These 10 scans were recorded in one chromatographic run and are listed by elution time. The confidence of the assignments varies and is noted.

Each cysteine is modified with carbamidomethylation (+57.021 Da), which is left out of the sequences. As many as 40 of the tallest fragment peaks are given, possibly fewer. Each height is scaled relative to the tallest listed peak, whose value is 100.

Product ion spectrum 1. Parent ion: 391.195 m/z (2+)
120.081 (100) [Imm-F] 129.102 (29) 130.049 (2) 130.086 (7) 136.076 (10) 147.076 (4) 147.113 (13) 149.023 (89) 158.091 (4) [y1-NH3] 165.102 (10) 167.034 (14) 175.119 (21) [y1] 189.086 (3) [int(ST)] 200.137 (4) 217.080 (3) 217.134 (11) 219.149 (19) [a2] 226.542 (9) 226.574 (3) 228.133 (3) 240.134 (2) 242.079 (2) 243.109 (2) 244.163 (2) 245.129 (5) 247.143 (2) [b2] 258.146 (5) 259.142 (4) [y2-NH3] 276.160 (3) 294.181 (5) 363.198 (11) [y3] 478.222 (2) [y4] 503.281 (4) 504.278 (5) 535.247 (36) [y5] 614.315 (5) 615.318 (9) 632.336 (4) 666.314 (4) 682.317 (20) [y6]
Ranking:
- VFGDSTR: 98%
Bonds covered: 5 of 6

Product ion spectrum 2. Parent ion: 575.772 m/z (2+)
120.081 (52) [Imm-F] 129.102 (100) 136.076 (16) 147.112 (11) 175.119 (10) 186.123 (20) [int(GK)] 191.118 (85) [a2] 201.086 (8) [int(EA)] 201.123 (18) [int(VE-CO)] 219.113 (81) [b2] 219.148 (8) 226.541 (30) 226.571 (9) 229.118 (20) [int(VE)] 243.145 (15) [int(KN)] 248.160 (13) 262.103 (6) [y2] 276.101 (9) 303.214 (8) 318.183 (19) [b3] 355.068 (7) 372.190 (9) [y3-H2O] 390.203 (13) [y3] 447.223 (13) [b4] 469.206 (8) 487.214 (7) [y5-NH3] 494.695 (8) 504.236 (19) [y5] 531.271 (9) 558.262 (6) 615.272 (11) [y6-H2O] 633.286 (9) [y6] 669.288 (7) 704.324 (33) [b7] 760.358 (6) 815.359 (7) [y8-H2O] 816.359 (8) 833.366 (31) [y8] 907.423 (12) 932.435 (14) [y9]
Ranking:
- AFVEAEGGKNE: 99%
Bonds covered: 8 of 10

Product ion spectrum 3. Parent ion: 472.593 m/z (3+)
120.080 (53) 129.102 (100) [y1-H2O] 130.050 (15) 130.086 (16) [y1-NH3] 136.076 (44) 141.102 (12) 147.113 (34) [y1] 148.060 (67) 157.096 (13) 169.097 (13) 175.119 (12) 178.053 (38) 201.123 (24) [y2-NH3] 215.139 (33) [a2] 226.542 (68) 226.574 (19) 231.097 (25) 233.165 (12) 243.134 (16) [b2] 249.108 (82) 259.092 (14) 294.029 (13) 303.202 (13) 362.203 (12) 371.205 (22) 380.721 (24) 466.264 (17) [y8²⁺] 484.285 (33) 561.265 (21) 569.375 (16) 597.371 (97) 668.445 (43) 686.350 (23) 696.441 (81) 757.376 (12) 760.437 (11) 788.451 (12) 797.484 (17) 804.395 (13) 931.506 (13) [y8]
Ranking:
- LEELEEIDKVAK: 90%
Bonds covered: 3 of 11

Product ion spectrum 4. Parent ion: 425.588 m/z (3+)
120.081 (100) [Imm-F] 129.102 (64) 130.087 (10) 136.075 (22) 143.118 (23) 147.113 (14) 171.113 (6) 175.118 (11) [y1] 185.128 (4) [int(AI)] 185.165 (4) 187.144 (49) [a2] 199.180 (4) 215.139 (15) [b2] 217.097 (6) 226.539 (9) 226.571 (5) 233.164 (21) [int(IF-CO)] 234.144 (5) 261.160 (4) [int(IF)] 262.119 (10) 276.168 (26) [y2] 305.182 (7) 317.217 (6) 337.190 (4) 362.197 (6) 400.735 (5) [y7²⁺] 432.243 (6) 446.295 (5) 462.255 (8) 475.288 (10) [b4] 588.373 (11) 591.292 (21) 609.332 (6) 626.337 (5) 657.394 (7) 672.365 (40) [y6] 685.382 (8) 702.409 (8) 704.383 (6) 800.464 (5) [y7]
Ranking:
- TLIFKPAIDTR: 99%
Bonds covered: 5 of 10

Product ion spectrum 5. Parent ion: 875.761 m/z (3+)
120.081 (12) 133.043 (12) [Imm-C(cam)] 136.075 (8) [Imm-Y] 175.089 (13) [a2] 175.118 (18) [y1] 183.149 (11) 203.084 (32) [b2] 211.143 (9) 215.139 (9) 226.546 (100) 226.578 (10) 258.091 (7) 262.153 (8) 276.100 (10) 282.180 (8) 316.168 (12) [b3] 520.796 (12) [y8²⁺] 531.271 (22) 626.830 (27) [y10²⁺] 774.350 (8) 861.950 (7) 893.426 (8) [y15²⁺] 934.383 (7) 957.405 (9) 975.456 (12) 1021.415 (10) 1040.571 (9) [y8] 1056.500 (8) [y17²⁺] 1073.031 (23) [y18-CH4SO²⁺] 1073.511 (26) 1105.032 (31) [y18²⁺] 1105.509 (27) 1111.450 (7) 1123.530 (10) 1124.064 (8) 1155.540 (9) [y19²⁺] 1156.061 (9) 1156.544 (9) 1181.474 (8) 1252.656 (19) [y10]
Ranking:
- MAITPYYASLM[+15.9949]DPDNPKCPIRR: 90%
Bonds covered: 8 of 21

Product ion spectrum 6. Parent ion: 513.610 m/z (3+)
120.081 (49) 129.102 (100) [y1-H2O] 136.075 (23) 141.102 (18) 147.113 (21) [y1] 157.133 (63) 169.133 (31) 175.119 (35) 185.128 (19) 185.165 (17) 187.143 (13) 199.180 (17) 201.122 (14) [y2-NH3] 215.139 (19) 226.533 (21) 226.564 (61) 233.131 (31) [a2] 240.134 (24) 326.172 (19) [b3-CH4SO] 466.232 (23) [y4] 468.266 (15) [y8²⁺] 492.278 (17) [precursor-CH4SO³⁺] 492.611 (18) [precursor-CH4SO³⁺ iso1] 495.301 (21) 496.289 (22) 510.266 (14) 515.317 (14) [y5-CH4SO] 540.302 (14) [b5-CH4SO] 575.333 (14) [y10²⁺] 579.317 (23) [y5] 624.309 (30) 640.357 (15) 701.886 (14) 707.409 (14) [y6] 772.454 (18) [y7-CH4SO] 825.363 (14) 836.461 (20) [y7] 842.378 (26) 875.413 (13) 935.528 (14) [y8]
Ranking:
- M[+15.9949]LETLVEKLTM[+15.9949]AK: 99%
Bonds covered: 7 of 12

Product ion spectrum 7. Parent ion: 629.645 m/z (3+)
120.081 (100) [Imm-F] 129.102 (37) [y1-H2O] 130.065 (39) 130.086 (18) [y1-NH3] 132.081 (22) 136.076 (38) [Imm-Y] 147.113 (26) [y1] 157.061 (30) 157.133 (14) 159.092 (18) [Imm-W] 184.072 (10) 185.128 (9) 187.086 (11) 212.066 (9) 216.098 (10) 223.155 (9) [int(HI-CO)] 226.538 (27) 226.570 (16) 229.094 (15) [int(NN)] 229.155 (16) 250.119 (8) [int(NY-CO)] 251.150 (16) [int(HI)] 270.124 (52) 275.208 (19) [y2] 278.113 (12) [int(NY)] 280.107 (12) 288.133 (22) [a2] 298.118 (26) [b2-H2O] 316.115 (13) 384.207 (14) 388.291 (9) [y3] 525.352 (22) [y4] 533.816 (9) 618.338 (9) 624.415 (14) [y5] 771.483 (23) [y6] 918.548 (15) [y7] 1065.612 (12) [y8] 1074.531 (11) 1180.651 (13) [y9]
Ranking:
- EWNNYDFFFVHIKK: 99%
Bonds covered: 9 of 13

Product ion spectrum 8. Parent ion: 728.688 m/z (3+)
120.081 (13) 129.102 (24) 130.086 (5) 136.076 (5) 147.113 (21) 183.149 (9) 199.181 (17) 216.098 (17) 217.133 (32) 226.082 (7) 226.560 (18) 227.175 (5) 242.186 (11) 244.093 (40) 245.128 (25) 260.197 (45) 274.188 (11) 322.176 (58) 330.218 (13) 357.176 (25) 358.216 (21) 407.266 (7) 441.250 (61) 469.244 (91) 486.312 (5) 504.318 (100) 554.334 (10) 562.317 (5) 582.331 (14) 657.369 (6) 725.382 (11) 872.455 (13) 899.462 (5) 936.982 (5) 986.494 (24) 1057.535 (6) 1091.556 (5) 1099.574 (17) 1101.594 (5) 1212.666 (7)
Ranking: no peptide assigned
Seems to contain ions of: NELLNFYNTLSK (2+), giving 147.11 = y1; 244.09 = b2; 357.18 = b3; 562.32 = y5; 725.38 = y6; 872.46 = y7; 986.49 = y8; 1099.57 = y9; 1212.67 = y10

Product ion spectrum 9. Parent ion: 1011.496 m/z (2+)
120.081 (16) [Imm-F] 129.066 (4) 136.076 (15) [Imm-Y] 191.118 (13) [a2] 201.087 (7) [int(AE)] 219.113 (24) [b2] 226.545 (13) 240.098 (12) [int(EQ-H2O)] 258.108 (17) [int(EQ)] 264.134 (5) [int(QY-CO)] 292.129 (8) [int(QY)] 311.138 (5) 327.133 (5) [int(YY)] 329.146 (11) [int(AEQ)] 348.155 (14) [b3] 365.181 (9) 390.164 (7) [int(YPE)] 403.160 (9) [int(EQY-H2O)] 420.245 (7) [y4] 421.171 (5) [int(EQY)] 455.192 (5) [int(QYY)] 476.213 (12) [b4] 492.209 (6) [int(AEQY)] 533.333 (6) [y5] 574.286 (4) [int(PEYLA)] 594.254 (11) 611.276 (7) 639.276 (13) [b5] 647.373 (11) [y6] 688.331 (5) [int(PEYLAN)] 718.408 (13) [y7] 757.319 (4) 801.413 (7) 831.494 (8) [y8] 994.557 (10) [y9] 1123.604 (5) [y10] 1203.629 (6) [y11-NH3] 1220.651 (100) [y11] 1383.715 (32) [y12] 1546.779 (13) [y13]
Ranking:
- FAEQYYPEYLANLSSVK: 99%
Bonds covered: 12 of 16

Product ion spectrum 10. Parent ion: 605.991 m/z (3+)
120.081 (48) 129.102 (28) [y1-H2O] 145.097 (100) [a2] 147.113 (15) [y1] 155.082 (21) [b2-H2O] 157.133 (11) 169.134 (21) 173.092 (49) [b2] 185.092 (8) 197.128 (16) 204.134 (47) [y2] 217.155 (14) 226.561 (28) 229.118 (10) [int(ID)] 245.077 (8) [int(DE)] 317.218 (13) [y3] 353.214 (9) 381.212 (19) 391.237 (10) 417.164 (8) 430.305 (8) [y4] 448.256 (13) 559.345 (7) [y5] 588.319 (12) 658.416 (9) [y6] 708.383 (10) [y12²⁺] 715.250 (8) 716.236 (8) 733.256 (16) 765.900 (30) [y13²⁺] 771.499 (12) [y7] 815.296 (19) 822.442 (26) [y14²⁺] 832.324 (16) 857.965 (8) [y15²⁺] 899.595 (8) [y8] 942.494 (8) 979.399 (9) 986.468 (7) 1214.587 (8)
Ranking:
- TAIDEEEEKLVELIGK: 99%
Bonds covered: 12 of 15

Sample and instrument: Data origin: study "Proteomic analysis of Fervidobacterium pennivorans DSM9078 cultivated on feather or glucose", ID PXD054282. Source species: Fervidobacterium pennivorans DSM 9078. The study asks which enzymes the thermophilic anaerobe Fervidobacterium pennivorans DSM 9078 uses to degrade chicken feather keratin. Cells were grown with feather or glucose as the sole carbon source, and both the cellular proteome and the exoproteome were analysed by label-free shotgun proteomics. Sample conditions: strain: DSM 9078; genome: CP003260. The protease here was trypsin. Measurements were performed with Orbitrap Exploris 480 as the instrument.